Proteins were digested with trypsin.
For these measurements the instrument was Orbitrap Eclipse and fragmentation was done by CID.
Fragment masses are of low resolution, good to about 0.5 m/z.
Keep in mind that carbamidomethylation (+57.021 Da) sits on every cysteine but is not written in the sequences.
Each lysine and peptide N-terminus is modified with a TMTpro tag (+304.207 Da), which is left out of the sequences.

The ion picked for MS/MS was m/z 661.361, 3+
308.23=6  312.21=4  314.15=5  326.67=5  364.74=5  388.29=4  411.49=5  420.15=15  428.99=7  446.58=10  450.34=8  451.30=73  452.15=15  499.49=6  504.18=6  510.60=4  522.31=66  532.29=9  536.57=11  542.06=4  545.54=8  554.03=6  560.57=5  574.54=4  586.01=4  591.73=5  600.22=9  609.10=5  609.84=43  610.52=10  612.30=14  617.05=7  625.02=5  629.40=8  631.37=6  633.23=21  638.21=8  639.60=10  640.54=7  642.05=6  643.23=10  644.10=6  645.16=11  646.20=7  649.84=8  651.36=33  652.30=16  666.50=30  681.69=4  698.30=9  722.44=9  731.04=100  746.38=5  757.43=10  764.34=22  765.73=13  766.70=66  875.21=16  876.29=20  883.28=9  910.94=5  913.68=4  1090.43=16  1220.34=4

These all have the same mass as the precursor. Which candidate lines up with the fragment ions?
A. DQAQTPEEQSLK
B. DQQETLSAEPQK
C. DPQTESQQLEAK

Option C. Series b and y, matched ions: 4 for A, 3 for B and 13 for C.

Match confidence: 0.99
Fragment assignments:
451.30: y1
522.31: y2
651.36: y3
764.34: y4
420.15: b1
645.16: b3
875.21: b5
1090.43: b7
609.84: b8(2+)
666.50: b9(2+)
731.04: b10(2+)
766.70: b11(2+)
504.18: y2-H2O
633.23: y3-H2O
757.43: b11-H2O(2+)
545.54: b7(2+) or y7-H2O(2+)
452.15: y1 isotope
652.30: y3 isotope